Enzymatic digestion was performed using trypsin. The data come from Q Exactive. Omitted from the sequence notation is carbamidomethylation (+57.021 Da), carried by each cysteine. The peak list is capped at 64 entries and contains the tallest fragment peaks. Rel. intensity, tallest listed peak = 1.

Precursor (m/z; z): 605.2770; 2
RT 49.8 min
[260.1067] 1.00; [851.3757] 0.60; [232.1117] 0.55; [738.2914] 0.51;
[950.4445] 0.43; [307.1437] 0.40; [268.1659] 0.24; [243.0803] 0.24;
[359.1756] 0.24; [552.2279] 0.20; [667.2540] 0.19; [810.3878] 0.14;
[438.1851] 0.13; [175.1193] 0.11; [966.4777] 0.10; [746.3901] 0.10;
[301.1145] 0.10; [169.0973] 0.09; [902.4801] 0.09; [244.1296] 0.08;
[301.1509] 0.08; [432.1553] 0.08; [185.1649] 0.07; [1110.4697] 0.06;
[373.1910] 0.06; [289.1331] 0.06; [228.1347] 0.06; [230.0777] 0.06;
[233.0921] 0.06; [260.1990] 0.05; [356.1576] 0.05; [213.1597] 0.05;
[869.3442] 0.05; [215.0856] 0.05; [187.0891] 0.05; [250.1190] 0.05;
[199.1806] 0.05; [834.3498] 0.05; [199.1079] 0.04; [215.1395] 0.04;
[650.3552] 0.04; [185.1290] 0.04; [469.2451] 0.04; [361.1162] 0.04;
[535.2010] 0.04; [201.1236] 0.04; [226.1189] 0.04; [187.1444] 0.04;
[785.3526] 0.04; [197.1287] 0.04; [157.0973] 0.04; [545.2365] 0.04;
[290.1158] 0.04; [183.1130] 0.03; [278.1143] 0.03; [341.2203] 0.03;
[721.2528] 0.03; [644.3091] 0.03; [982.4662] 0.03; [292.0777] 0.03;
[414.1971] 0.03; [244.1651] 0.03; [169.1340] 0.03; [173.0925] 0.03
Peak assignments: 307.14 [y2 +CK], 438.19 [y3 +M], 552.23 [y4 +N], 667.25 [y5 +D], 738.29 [y6 +A], 851.38 [y7 +I], 950.44 [y8 +V], 1110.47 [y9 +C], 260.11 [b2 +VC], 359.18 [b3 +V], 289.13 [y2-H2O], 290.12 [y2-NH3], 535.20 [y4-NH3], 834.35 [y7-NH3], 232.11 [a2], 185.13 [internal IA], 185.16 [internal VI-CO], 213.16 [internal VI], 230.08 [internal DN], 292.08 [internal MC], 301.11 [internal ADN], 361.12 [internal DNM], 373.19 [internal CVI], 414.20 [internal IADN], 432.16 [internal ADNM]
Shortlist:
  VCVIADNMCK (prob. 99%)
Modified residues: only the fixed ones
Formula: C48H84N14O16S3
Explained intensity: 67%
Backbone bonds with an ion: 8 of 9
Neutral mass: 1208.539 Da